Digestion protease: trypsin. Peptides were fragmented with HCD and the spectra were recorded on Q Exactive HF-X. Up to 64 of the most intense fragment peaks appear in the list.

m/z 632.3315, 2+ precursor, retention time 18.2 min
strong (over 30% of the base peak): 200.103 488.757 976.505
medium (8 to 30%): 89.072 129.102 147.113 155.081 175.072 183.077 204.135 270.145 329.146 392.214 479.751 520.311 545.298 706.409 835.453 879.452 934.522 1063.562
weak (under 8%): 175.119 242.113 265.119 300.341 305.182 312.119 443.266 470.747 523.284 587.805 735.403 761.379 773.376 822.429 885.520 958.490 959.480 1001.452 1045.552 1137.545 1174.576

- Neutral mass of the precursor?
  Result 1262.648 Da; calc: (m/z − 1.00728) × 2.

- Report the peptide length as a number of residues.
  13 residues long.

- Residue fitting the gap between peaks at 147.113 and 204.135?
  The observed gap, 57.022, agrees with the residue mass of glycine (G), 57.021.

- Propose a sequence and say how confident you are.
  SSLPGSTTSNKGK [99%]

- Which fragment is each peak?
  y10++	488.76
y10	976.51
b3-H2O	270.15
y1-H2O	129.10
y10-H2O++	479.75
y9	879.45
b2	175.07
y11++	545.30
y1	147.11
int(PG)	155.08
y2	204.14
y8	822.43
y7	735.40
int(PGS)	242.11
y10-NH3	959.48
y10-H2O	958.49